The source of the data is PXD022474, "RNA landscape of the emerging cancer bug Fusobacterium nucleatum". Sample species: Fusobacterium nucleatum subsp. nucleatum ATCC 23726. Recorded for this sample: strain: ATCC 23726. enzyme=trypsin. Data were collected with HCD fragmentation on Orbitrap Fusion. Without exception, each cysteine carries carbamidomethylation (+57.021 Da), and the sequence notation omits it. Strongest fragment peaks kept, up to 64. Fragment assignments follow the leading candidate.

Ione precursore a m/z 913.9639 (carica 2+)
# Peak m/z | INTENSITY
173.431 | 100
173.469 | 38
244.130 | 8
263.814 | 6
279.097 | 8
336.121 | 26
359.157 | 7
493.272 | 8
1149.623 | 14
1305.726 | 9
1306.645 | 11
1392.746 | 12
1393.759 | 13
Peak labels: 493.27: y4 | 1149.62: y10 | 1305.73: y12 +GV | 1392.75: y13 +S | 279.10: b2 +YD | 336.12: b3 +G | 244.13: int(GVS) | 359.16: int(DGVS) | 1393.76: y13 isotope
Call: YDGVSGVDVLTDLAQFK
Chance of being right: 90%
Modified residues: none
Chemical formula: C82H127N19O28
Theoretical neutral mass: 1825.9098 Da
Mass error: +1.9 ppm
Explained intensity: 40%
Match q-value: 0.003
Protein: Outer membrane protein transport protein, Ompp1/FadL/TodX family (HMPREF0397_0080, D5RA45)
Protein positions: 118-134
Observed mass: 1825.913 Da
Residues the ladder does not order: Y1-D2, G6-V7, D8-L13, A14-K17